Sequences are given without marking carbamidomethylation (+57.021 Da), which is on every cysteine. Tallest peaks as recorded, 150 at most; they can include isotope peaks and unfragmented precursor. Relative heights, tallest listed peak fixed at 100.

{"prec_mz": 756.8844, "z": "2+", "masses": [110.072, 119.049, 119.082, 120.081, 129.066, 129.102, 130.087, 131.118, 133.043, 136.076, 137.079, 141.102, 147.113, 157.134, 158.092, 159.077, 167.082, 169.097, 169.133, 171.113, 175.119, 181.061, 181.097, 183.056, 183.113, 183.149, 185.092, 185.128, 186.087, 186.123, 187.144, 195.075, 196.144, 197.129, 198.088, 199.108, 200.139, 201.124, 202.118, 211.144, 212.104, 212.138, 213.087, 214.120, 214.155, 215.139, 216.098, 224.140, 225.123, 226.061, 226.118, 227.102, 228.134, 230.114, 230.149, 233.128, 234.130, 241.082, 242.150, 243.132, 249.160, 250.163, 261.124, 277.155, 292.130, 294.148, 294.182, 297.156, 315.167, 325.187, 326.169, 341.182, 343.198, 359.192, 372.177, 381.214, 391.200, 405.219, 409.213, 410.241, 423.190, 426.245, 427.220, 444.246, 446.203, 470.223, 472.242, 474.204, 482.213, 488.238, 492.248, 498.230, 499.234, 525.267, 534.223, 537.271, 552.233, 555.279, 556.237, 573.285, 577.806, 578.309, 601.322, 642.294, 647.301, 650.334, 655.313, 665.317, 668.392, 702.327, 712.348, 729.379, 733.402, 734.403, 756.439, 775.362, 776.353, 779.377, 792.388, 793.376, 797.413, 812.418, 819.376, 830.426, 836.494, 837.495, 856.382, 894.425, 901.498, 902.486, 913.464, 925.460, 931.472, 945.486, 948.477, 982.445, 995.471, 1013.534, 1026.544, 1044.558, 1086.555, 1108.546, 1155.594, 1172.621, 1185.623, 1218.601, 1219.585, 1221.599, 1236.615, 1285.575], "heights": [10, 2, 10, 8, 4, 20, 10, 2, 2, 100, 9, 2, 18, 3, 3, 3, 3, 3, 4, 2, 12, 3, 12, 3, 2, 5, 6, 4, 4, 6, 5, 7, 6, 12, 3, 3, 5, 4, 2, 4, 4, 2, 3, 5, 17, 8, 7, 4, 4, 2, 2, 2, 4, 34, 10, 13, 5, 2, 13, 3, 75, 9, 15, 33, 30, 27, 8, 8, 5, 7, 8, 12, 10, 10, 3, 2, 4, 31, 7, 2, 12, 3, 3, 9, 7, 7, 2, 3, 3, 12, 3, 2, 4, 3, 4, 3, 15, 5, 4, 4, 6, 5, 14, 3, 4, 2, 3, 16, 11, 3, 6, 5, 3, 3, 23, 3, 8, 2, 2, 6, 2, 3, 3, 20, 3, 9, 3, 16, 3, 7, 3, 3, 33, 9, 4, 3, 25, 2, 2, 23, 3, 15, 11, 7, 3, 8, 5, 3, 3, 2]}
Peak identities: 147.113 y1+ +K; 294.148 y2+ +M(+15.99); 423.190 y3+ +E; 552.233 y4+ +E; 665.317 y5+ +L; 793.376 y6+ +Q; 894.425 y7+ +T; 995.471 y8+ +T; 1108.546 y9+ +L; 1236.615 y10+ +Q; 277.155 b2+ +LY; 129.102 y1-H2O+; 130.087 y1-NH3+; 230.149 y2-CH4SO+; 359.192 y3-CH4SO+; 488.238 y4-CH4SO+; 534.223 y4-H2O+; 601.322 y5-CH4SO+; 647.301 y5-H2O+; 729.379 y6-CH4SO+; 775.362 y6-H2O+; 776.353 y6-NH3+; 830.426 y7-CH4SO+; 931.472 y8-CH4SO+; 1044.558 y9-CH4SO+; 1172.621 y10-CH4SO+; 1218.601 y10-H2O+; 1219.585 y10-NH3+; 249.160 a2+; 187.144 LT-CO internal; 197.129 LT-H2O internal; 202.118 TQ-CO internal; 212.104 TQ-H2O internal; 214.155 QL-CO internal; 215.139 LT internal; 225.123 LE-H2O internal; 230.114 TQ internal; 242.150 QL internal; 243.132 LE internal; 292.130 YQ internal; 325.187 QLT-H2O internal; 343.198 QLT internal; 372.177 LEE internal; 444.246 QLTT internal; 472.242 TQLE internal; 136.076 Y immonium; 137.079 Y immonium M+1; 250.163 a2+ M+1
Best match: LYQLTTQLEEM(+15.99)K (0.99)
Chemical formula: C66H109N15O23S | Error: +0.1 ppm | Explained intensity: 59% | Cleavages seen: 10 of 11

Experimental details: The study covers Spodoptera frugiperda and Trichoplusia ni. Sample details: strain: Sf21; material: cells; extract: tryptic peptides, high pH reversed-phase prefractionated; method: MaxQuant Andromeda peak list, HCD FTMS. Cleaved with trypsin. Where isotope peaks gave a fragment's charge, it was converted to its singly charged m/z.